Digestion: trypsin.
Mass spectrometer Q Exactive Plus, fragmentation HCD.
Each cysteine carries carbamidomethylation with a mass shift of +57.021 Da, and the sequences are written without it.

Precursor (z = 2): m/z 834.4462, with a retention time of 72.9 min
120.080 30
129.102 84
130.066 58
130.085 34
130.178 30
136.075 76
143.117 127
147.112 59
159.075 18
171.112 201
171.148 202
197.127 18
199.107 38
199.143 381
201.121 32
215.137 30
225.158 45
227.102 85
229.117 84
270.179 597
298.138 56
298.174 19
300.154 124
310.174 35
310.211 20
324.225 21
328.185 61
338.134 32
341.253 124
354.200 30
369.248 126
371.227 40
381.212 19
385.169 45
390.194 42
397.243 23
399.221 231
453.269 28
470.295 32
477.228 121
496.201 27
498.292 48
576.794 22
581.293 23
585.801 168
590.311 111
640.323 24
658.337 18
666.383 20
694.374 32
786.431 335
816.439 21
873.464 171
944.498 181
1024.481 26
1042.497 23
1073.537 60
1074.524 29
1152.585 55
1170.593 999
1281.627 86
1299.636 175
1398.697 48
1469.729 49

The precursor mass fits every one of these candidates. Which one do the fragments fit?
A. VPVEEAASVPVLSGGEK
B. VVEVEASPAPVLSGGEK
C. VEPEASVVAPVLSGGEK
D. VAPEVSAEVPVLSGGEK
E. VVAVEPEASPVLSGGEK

E, namely VVAVEPEASPVLSGGEK. Matching the b and y ions to the spectrum gives 6 for A, 8 for B, 6 for C, 6 for D and 17 for E.

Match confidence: secure, 99%
Assigned peaks:
  129.10 y1-H2O
  130.09 y1-NH3
  143.12 VA-CO internal
  147.11 y1
  159.08 AS internal
  171.11 VA internal
  171.15 a2
  197.13 PV internal
  199.11 EP-CO internal
  199.14 b2
  201.12 LS internal
  227.10 EP internal
  229.12 VE internal
  270.18 b3
  298.14 PEA internal
  300.15 AVE internal
  310.21 PVL internal
  341.25 a4
  369.25 b4
  385.17 PEAS internal
  390.19 y4
  397.24 SPVL internal
  399.22 VAVE internal
  470.30 a5
  477.23 y5
  498.29 b5
  576.79 y12-H2O(2+)
  581.29 PEASPV internal
  585.80 y12(2+)
  590.31 y6
  786.43 y8
  873.46 y9
  944.50 y10
  1073.54 y11
  1152.59 y12-H2O
  1170.59 y12
  1281.63 y13-H2O
  1299.64 y13
  1398.70 y14
  1469.73 y15